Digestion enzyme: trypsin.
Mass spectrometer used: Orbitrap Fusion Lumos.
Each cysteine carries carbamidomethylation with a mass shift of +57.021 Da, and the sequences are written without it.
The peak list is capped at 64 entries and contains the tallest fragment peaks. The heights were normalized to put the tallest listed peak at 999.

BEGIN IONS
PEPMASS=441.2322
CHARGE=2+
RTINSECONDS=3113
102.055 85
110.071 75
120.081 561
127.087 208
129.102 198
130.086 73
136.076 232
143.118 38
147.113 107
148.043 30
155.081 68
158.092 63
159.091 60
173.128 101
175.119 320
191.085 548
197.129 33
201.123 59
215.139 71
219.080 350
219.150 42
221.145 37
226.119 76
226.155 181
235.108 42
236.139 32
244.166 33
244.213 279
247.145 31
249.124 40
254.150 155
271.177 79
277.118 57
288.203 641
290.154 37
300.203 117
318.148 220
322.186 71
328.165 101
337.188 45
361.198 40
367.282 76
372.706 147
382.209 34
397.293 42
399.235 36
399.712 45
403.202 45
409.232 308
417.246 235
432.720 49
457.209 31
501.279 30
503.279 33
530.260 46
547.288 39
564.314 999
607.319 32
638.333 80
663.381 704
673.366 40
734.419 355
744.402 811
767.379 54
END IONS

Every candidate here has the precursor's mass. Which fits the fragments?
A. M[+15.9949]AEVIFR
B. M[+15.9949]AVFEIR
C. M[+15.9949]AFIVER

(B)

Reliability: confident
Annotation: 564.31 (y4), 663.38 (y5), 288.20 (y2), 120.08 (immonium F), 191.09 (a2), 734.42 (y6), 219.08 (b2), 175.12 (y1), 409.23 (precursor-CH4SO^2), 417.25 (y3), 318.15 (b3), 254.15 (b3-CH4SO), 102.06 (immonium E), 271.18 (y2-NH3), 155.08 (b2-CH4SO), 158.09 (y1-NH3), 277.12 (int. FE), 432.72 (precursor-NH3^2), 530.26 (b5-CH4SO), 219.15 (int. VF-CO), 249.12 (int. FE-CO), 547.29 (y4-NH3), 290.15 (a3), 399.24 (y3-H2O), 247.15 (int. VF)